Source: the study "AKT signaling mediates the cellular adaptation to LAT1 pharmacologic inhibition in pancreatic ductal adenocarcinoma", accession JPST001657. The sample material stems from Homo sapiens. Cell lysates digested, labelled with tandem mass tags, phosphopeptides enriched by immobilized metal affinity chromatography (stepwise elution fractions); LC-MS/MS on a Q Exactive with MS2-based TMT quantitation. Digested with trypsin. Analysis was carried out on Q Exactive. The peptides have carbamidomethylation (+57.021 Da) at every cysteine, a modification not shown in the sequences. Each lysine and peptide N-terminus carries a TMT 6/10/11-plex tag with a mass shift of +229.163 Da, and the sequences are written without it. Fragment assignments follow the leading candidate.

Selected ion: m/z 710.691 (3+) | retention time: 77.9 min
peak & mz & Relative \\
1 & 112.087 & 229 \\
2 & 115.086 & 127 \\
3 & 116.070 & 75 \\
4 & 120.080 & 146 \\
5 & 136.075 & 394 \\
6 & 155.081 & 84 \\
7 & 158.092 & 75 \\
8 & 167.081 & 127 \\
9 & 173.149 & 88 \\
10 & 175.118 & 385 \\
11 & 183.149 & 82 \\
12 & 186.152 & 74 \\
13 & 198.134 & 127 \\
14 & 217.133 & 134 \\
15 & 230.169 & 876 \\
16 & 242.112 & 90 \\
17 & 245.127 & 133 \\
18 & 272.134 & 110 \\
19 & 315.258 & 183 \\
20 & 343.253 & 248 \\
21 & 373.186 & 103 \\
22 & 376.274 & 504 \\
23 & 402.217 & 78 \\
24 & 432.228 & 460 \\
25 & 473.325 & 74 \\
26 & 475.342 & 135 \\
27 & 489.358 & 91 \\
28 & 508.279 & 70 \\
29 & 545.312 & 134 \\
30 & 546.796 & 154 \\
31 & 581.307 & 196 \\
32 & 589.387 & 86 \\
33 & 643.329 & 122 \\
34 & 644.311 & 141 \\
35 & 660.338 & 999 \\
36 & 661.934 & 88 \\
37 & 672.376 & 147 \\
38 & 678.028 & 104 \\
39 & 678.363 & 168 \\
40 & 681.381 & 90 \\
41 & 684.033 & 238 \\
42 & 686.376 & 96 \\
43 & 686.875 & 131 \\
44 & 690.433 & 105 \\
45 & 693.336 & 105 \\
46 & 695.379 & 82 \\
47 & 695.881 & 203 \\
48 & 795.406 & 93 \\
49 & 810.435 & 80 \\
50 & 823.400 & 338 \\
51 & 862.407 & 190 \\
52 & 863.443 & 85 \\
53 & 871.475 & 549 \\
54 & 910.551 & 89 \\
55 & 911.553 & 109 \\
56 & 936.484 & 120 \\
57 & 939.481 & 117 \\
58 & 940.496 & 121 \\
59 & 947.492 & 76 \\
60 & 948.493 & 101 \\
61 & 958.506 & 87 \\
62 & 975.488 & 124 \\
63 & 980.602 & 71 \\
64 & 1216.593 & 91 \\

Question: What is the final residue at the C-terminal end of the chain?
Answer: Arginine (R).

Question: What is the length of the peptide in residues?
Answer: Residue count: 15.

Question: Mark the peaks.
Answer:
b4 660.338
intact tag 230.169
y7 871.475
b2 432.228
imm(Y) 136.075
y1 175.118
b5 823.400
imm(R-17) 112.087
b8-98^2+ 581.307
parent-98^3+ iso1 678.363
b7^2+ 546.796
imm(F) 120.080
y5-17 644.311
internal PF-28 217.133
b3 545.312
internal PF 245.127
y11-98^2+ 686.875
y8-98 940.496
b6 936.484
y2-17 272.134
parent-98^3+ 678.028
internal PFQ 373.186
b10-98^2+ 686.376
a5 795.406
y1-17 158.092

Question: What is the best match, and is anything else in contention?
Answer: SDLDYIRS[+79.9663]PLPFQNR - 0.99

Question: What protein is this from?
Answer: A-kinase anchor protein 9 (AKAP9, Q99996), residues 3835 to 3849.

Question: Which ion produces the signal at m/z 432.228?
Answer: The peak at m/z 432.228 is the ion b2, which here means the first 2 residues (SD), charge 1+.

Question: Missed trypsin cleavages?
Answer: Yes, 1: after R7.

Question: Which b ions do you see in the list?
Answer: b2, b3, b4, b5, b6 and b7.